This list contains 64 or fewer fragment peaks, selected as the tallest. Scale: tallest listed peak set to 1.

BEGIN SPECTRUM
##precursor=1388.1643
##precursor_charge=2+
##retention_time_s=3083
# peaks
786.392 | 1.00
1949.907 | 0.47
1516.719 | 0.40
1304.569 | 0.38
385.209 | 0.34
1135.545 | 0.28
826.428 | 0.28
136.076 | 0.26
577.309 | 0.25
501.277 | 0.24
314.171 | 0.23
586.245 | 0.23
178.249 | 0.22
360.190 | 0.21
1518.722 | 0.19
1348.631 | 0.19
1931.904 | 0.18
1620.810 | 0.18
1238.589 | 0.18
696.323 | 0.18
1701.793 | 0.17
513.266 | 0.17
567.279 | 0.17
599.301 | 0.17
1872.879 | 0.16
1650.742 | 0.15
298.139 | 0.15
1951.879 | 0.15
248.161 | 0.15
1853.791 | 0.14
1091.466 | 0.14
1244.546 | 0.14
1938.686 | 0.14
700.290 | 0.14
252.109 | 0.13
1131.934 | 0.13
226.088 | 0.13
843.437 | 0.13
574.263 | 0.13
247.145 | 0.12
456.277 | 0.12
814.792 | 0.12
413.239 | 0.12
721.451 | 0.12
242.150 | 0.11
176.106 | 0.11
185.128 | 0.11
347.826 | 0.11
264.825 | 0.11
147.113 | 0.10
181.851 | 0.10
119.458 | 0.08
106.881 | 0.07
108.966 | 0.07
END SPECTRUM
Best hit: ALEAVDNIPAGGGDNFVYEN(+0.98)GIFYTK - 0.80
Measured neutral mass: 2774.314 Da
Assigned peaks: 136.076 is imm(Y), 147.113 is y1, 185.128 is b2, 248.161 is y2, 314.171 is b3, 385.209 is b4, 413.239 is LEAV internal, 599.301 is b6, 696.323 is b7-NH3, 826.428 is b8, 843.437 is y7, 1135.545 is y9, 1650.742 is y14-NH3, 1931.904 is y18-H2O, 1949.907 is y18

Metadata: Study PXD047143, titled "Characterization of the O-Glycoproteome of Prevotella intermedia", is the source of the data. The biological material was derived from Prevotella intermedia ATCC 25611 = DSM 20706. Sample conditions: strain: ATCC 25611. Peptides were generated by digestion with trypsin. Note that the instrument was Orbitrap Fusion Lumos.